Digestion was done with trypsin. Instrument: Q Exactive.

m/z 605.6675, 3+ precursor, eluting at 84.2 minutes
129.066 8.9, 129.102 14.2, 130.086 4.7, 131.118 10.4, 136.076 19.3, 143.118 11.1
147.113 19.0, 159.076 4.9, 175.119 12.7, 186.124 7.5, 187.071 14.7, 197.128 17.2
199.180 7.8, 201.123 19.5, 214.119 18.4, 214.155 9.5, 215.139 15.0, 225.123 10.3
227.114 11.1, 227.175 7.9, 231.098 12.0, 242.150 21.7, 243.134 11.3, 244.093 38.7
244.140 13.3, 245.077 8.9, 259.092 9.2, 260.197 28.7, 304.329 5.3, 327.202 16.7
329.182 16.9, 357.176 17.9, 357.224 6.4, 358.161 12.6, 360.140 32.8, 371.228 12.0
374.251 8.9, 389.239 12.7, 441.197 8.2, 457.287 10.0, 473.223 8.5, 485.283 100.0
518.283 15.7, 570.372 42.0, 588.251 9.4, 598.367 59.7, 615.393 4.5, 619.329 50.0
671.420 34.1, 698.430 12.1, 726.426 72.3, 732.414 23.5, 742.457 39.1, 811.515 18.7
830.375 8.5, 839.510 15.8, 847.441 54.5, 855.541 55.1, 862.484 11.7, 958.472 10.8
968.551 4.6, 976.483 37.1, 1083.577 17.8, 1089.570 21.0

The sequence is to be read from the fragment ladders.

The 3+ precursor ion, m/z 605.6675, has neutral mass 1813.981 Da.

Starting from water plus a proton (19.018), the y series reads from the C-terminus:
y1 147.113: +128.095 = K
y2 260.197: +113.084 = L/I
y3 389.239: +129.042 = E
y4 518.283: +129.044 = E
y5 619.329: +101.046 = T
y6 732.414: +113.085 = L/I
y7 847.441: +115.027 = D
y8 976.483: +129.042 = E
y9 1089.570: +113.087 = L/I
Taking the last y ion from MH+ leaves 725.42 = a stretch of undetermined residues

Start at 1.007 (a proton) and follow the b series from the N-terminus:
b2 244.140: +243.133 = a gap that may be D + K, or R + S (this step gives no order)
b3 357.224: +113.084 = L/I
b4 485.283: +128.059 = Q
b5 598.367: +113.084 = L/I
b6 726.426: +128.059 = Q
b7 839.510: +113.084 = L/I
b8 968.551: +129.041 = E
b9 1083.577: +115.026 = D

The steps fix [243.133]LQLQLEDLTEELK, where a mass stands for residues that they leave open. L is written for L/I.

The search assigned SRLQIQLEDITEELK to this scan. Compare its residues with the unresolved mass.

- SR: calculated 243.133, observed 243.133
Peptide mass: 1813.979 Da (calculated).

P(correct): 99%
Fragment annotation: 485.28 -> b4 | 726.43 -> b6 | 598.37 -> b5 | 847.44 -> y7 | 619.33 -> y5 | 570.37 -> a5 | 976.48 -> y8 | 360.14 -> internal-TEE | 260.20 -> y2 | 732.41 -> y6 | 242.15 -> internal-LQ | 1089.57 -> y9 | 147.11 -> y1 | 811.52 -> a7 | 1083.58 -> b9 | 197.13 -> internal-IT-H2O | 839.51 -> b7 | 518.28 -> y4 | 215.14 -> internal-IT | 129.10 -> y1-H2O | 244.14 -> b2 | 389.24 -> y3 | 358.16 -> internal-LED | 698.43 -> a6 | 231.10 -> internal-TE | 371.23 -> y3-H2O | 243.13 -> internal-LE | 227.11 -> b2-NH3 | 958.47 -> y8-H2O | 225.12 -> internal-LE-H2O | 457.29 -> a4 | 214.16 -> internal-LQ-CO | 259.09 -> internal-EE | 245.08 -> internal-ED | 473.22 -> internal-ITEE | 357.22 -> b3 | 130.09 -> y1-NH3 | 968.55 -> b8
Probable second peptide in the scan: DAGIIAGLNVLR, charge 2, m/z 606.36; its peaks: 175.12 -> y1 | 187.07 -> b2 | 244.09 -> b3 | 357.18 -> b4 | 671.42 -> y6 | 742.46 -> y7 | 855.54 -> y8